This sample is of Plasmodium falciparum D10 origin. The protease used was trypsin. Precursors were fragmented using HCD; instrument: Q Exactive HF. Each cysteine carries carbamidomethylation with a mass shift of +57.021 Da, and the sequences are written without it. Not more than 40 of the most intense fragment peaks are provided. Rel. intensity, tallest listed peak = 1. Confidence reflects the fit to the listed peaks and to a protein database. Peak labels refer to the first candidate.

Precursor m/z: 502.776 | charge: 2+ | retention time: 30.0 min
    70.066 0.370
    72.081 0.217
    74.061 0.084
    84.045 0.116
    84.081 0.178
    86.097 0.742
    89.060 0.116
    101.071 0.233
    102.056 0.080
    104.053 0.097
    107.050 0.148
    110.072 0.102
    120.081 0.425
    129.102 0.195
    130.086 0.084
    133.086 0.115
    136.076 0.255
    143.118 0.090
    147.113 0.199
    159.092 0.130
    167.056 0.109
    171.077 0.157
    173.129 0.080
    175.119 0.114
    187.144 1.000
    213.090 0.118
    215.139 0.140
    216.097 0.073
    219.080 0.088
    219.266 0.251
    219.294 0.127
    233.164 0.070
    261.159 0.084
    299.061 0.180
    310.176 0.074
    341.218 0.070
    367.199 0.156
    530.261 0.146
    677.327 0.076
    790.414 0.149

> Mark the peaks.
74.061 a_1; 84.081 imm. K-NH3; 86.097 imm. L/I; 120.081 imm. F; 129.102 y_1-H2O; 130.086 y_1-NH3; 136.076 imm. Y; 147.113 y_1; 187.144 a_2; 215.139 b_2; 233.164 internal LF-CO; 261.159 internal LF; 310.176 y_2; 367.199 y_3; 530.261 y_4; 677.327 y_5; 790.414 y_6

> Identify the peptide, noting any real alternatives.
TILFYGYK (99%)

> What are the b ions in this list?
b2.

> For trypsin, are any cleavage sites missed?
Zero.

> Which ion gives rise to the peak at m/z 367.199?
The ion y_3 accounts for m/z 367.199: the last 3 residues (GYK), charge 1+.